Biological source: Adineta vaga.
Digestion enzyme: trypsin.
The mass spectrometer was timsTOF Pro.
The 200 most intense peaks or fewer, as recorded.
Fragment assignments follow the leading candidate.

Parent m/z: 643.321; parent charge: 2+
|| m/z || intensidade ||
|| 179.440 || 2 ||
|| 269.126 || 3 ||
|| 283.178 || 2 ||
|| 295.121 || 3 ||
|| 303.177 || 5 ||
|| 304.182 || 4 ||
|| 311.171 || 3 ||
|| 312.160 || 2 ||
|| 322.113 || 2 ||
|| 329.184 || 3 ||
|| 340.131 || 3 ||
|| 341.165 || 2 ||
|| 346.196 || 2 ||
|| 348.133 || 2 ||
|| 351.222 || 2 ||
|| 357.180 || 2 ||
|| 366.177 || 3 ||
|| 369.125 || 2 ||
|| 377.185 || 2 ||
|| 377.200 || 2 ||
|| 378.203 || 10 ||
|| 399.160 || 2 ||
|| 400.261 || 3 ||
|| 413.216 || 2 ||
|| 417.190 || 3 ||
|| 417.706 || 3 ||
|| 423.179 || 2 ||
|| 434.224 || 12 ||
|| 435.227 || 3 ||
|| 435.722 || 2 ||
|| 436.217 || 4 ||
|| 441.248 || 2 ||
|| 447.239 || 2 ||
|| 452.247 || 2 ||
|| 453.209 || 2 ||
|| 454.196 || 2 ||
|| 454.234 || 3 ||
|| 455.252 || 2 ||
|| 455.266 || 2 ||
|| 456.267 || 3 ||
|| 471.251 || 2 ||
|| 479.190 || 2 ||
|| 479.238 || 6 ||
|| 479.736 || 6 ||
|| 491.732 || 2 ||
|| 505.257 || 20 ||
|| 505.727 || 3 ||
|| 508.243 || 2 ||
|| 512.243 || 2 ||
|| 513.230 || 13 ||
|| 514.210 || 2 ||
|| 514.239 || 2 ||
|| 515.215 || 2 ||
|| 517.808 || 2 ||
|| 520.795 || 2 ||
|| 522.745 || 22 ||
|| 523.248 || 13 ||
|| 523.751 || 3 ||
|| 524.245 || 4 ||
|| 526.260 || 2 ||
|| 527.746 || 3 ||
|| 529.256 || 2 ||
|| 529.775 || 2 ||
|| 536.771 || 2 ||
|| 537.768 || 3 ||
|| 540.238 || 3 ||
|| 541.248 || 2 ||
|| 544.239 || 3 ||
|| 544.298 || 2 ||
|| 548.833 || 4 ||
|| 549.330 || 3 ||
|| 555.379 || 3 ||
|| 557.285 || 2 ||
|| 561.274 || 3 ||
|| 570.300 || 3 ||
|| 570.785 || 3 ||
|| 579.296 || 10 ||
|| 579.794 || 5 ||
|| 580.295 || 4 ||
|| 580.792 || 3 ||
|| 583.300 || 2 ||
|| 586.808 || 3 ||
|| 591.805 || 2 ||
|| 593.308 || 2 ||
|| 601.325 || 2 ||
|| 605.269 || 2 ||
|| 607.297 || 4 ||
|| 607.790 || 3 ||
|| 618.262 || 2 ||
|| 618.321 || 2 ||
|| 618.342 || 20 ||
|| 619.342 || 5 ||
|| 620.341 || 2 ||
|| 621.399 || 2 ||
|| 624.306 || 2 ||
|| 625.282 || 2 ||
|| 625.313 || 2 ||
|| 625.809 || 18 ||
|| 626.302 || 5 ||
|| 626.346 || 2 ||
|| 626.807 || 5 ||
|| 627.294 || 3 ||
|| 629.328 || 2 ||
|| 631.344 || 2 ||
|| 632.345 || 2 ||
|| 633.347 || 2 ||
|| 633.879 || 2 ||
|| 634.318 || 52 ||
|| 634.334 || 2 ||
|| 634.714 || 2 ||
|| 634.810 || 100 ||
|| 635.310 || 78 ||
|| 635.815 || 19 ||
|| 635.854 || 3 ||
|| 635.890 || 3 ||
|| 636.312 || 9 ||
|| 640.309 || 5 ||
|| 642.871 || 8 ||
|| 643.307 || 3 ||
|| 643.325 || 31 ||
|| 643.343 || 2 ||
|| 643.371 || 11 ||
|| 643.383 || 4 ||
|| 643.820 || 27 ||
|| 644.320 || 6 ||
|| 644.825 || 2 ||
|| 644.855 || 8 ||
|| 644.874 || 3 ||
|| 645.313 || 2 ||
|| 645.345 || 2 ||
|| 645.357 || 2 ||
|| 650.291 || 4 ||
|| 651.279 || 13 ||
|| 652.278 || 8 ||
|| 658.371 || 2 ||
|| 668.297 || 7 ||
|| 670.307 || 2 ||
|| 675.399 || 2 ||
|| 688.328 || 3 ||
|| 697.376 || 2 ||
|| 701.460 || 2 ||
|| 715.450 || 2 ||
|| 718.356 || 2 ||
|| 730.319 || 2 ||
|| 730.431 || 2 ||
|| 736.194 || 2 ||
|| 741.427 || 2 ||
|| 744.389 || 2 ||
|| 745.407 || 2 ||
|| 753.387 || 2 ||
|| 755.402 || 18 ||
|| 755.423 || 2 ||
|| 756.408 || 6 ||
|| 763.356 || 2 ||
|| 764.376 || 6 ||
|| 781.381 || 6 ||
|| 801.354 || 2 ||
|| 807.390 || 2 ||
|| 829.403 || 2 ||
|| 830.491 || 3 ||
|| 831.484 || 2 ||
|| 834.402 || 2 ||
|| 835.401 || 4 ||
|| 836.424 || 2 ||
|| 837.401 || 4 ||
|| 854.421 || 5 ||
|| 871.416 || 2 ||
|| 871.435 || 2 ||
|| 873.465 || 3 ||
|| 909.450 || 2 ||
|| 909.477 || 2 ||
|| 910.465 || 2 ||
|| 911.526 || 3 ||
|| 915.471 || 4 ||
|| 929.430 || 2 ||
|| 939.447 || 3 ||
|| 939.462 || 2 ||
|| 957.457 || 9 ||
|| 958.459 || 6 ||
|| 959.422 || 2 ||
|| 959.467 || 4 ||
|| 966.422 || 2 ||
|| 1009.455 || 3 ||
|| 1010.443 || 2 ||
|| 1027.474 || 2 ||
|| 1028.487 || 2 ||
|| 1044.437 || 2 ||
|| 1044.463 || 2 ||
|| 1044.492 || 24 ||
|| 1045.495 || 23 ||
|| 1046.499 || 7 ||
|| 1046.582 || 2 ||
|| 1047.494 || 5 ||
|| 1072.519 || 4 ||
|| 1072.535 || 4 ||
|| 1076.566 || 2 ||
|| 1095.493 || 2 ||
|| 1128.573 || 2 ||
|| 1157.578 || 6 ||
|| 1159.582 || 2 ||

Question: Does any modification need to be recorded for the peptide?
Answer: No modification to report.

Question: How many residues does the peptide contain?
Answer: 11 residues.

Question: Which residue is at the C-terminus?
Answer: Arginine, written R.

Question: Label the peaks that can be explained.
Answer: 303.18 y2, 434.22 y3, 505.26 y4, 618.34 y5, 755.40 y6, 378.20 y6 2+, 435.72 y7 2+, 957.46 y8, 479.24 y8 2+, 1044.49 y9, 522.75 y9 2+, 1157.58 y10, 579.30 y10 2+, 329.18 b3, 668.30 b6, 781.38 b7, 417.19 y3-NH3, 601.33 y5-NH3, 939.45 y8-H2O, 1027.47 y9-NH3, 570.79 y10-NH3 2+, 311.17 b3-H2O, 312.16 b3-NH3, 513.23 b5-H2O, 514.21 b5-NH3, 650.29 b6-H2O, 651.28 b6-NH3, 834.40 b8-H2O, 835.40 b8-NH3, 417.71 b8-H2O 2+, 966.42 b9-NH3, 640.31 a6, 753.39 a7, 634.32 prec-H2O 2+, 634.81 prec-NH3 2+, 643.33 prec 2+, 366.18 internal-DHL, 453.21 internal-SDHL, 435.23 y3 isotope, 479.74 y8 2+ isotope, 523.25 y9 2+ isotope, 523.75 y9 2+ 2nd isotope, 579.79 y10 2+ isotope, 580.30 y10 2+ 2nd isotope, 580.79 y10 2+ 3rd isotope, 619.34 y5 isotope, 620.34 y5 2nd isotope, 635.31 prec-NH3 2+ isotope, 635.82 prec-NH3 2+ 2nd isotope, 636.31 prec-NH3 2+ 3rd isotope, 652.28 b6-NH3 isotope, 756.41 y6 isotope, 958.46 y8 isotope, 959.47 y8 2nd isotope, 1028.49 y9-NH3 isotope, 1045.50 y9 isotope, 1046.50 y9 2nd isotope, 1047.49 y9 3rd isotope

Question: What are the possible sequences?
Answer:
1. QLSSDHLAMQR	secure

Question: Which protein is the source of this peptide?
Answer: Uncharacterized protein (EDS130_LOCUS30395, A0A815DDK9, Adineta ricciae), residues 882 to 892; the same sequence is also encoded elsewhere (other genes: 2).